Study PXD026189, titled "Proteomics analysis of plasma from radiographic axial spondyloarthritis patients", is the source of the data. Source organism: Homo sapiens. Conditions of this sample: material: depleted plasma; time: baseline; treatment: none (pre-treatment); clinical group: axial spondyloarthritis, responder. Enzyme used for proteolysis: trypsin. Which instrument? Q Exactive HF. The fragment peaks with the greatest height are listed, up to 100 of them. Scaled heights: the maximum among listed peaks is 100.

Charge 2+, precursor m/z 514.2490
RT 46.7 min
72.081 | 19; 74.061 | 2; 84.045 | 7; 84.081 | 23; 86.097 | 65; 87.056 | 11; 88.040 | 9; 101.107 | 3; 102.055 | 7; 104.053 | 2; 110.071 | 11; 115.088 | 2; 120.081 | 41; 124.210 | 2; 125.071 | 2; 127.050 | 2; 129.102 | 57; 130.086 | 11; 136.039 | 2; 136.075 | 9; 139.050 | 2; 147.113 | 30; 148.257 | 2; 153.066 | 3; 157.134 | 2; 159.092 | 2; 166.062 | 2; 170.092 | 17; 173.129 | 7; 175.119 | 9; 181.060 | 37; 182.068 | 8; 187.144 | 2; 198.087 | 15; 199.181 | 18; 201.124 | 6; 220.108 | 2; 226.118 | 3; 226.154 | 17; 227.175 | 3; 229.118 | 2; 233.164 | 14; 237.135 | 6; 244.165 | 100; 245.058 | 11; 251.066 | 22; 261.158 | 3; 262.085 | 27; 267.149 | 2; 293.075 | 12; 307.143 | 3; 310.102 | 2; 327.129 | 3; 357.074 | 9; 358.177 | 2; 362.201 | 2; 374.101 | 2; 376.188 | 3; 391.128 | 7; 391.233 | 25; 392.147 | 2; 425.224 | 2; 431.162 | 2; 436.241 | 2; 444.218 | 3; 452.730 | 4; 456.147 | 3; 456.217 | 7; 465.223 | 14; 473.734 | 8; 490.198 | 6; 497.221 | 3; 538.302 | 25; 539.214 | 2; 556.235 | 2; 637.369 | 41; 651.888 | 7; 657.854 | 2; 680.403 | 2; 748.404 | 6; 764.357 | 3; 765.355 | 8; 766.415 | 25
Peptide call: NM(ox)EVFFPK
Estimated probability: 0.99
Mods: oxidation on M2
Calculated monoisotopic mass: 1026.4845 Da
Precursor error: -1.0 ppm
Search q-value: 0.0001
Precursor neutral mass: 1026.483 Da
Interpreted peaks:
* 72.081 = imm(V)
* 84.045 = imm(E-H2O)
* 84.081 = imm(K-NH3)
* 87.056 = a1
* 101.107 = imm(K)
* 102.055 = imm(E)
* 104.053 = imm(M)
* 120.081 = imm(F)
* 129.102 = y1-H2O
* 130.086 = y1-NH3
* 147.113 = y1
* 198.087 = b2-CH4SO
* 201.124 = int(EV-CO)
* 226.154 = y2-H2O
* 229.118 = int(EV)
* 244.165 = y2
* 245.058 = b2-NH3
* 262.085 = b2
* 327.129 = b3-CH4SO
* 358.177 = int(EVF-H2O)
* 374.101 = b3-NH3
* 376.188 = int(EVF)
* 391.128 = b3
* 391.233 = y3
* 490.198 = b4
* 538.302 = y4
* 637.369 = y5
* 748.404 = y6-H2O
* 766.415 = y6